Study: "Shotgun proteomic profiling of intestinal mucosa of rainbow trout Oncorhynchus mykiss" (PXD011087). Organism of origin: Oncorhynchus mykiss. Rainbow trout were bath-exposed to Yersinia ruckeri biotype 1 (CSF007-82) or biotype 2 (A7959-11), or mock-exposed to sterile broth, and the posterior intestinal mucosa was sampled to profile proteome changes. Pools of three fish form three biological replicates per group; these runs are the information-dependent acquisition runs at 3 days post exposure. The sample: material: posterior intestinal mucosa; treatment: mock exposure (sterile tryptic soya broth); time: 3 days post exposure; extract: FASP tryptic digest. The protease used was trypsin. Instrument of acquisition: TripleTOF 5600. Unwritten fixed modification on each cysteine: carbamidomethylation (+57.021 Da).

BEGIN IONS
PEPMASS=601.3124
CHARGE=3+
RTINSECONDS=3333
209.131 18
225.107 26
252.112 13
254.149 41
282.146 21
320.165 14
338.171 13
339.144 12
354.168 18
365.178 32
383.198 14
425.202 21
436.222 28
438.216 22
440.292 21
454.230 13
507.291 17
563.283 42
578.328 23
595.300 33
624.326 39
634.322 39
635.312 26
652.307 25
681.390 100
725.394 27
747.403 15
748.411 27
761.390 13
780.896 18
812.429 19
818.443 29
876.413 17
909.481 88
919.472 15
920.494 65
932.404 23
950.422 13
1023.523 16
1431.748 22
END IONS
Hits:
  QIEAISHNPSFAFNVK 99%
Modifications: none | Formula: C82H124N22O24 | Precursor error: -0.3 ppm | Intensity explained: 32% | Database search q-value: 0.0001 | Neutral mass: 1800.915 Da | Residues the ladder does not order: Q1-I2, A4-H7, F13-K16
Fragment assignments: 254.149 = y4++, 354.168 = b3-NH3, 425.202 = b4-NH3, 507.291 = y4, 578.328 = y5, 725.394 = y6, 761.390 = b7-H2O, 780.896 = y14++, 812.429 = y7, 876.413 = b8-NH3, 909.481 = y8, 1023.523 = y9, 1431.748 = y13